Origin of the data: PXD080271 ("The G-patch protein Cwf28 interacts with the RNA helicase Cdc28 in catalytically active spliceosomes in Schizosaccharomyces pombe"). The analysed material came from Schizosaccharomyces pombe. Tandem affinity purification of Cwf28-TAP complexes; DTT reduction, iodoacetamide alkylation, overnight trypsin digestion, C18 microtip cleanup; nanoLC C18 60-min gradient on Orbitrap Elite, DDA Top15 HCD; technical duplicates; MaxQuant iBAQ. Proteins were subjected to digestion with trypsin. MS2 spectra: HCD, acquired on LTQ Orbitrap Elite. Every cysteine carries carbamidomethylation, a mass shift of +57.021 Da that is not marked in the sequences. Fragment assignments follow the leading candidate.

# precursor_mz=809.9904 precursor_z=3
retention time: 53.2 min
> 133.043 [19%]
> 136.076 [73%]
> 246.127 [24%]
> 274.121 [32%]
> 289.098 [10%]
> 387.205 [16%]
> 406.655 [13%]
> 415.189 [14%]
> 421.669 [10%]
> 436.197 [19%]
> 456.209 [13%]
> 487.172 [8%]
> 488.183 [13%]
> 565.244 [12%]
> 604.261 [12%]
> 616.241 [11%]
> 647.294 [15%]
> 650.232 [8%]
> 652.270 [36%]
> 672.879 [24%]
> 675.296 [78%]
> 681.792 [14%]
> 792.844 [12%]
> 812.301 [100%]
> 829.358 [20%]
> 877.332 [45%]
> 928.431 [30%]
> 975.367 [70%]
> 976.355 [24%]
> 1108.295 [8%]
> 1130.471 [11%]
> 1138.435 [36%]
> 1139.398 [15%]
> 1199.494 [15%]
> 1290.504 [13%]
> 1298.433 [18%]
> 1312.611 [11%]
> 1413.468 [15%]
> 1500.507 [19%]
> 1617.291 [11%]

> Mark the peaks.
y3 436.197 | y4 565.244 | y5 652.270 | y6 812.301 | y6 2+ 406.655 | y7 975.367 | y7 2+ 488.183 | y8 1138.435 | y10 1413.468 | y11 1500.507 | y14 2+ 877.332 | b2 274.121 | b3 387.205 | b5 604.261 | b6 675.296 | b8 829.358 | b9 928.431 | b12 1290.504 | a1 133.043 | a2 246.127 | int CGA 289.098 | int PGVSD 456.209 | int PGVSDC 616.241 | Y immonium 136.076

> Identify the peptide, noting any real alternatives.
#1 CIICGAPGVSDCYYCSECTR: 0.99